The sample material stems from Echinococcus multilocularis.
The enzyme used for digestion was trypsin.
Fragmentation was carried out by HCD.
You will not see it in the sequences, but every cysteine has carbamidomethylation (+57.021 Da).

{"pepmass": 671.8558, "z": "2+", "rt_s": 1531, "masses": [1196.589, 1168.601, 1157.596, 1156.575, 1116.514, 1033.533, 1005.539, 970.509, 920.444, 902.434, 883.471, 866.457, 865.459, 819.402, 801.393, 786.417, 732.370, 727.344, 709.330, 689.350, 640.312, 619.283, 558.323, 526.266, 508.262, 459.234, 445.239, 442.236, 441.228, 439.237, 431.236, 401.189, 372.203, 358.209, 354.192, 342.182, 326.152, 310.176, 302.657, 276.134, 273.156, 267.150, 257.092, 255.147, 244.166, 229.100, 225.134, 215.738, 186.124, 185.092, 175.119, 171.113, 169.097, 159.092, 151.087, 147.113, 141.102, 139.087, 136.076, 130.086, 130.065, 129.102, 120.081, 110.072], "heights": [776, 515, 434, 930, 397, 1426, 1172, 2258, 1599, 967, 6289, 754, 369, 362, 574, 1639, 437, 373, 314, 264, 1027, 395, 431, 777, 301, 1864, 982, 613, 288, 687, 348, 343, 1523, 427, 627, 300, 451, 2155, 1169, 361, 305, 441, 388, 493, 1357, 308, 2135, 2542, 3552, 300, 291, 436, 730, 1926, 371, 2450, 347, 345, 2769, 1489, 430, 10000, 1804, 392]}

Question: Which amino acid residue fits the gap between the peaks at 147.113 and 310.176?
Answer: A residue mass of 163.063, that of tyrosine (Y), matches the observed gap of 163.063.

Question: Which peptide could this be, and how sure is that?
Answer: RMETTLSTLYK, probable, 95%

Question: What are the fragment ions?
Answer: 129.102 -> y1-H2O+; 136.076 -> immonium Y; 147.113 -> y1+; 310.176 -> y2+; 920.444 -> b8+; 130.086 -> y1-NH3+; 1033.533 -> b9+; 1005.539 -> a9+; 902.434 -> b8-H2O+; 1196.589 -> b10+; 801.393 -> b7-H2O+; 1168.601 -> y10-H2O+; 732.370 -> b6+; 619.283 -> b5+; 819.402 -> b7+; 508.262 -> b9-H2O++
Apparently also in the isolation window: GKWSPPMISNPK (2+, m/z 671.35): 186.124 -> b2+; 244.166 -> y2+; 358.209 -> y3+; 372.203 -> b3+; 445.239 -> y4+; 459.234 -> b4+; 558.323 -> y5+; 786.417 -> y7+; 883.471 -> y8+; 1156.575 -> y10+